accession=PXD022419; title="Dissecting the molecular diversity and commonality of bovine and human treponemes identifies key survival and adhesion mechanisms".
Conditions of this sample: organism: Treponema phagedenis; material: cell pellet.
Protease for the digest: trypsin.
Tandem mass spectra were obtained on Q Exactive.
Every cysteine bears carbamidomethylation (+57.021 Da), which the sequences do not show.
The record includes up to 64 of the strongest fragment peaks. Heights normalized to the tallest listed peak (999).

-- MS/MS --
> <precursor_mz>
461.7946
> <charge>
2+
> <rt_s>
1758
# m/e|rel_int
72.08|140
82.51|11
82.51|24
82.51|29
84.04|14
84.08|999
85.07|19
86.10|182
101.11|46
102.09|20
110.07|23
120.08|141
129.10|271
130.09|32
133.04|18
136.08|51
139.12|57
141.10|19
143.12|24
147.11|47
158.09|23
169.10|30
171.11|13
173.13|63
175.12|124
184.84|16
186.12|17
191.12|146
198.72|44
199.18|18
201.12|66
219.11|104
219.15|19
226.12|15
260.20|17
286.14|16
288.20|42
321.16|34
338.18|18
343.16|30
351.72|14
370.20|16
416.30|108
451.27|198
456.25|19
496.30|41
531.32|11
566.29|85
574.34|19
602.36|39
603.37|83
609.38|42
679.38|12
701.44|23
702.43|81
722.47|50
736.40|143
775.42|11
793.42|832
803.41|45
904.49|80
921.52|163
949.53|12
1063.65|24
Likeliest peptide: TVIIIAHR, 0.90
Mods: none
Elemental formula: C42H75N13O10
Theoretical neutral mass: 921.5760 Da
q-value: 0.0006
Neutral mass: 921.575 Da
Residues the ladder does not order: T1-V2, I5-H7
Marked peaks:
72.08  imm V
86.10  imm L/I
110.07  imm H
158.09  y1-NH3
173.13  a2
175.12  y1
201.12  b2
496.30  y4
609.38  y5
722.47  y6
Looks chimeric with: KGGLDLYR, 2+, precursor 461.26. Ions: b2 186.12, y2 338.18, y3 451.27, y4 566.29, y5 679.38, y6 736.40, y7 793.42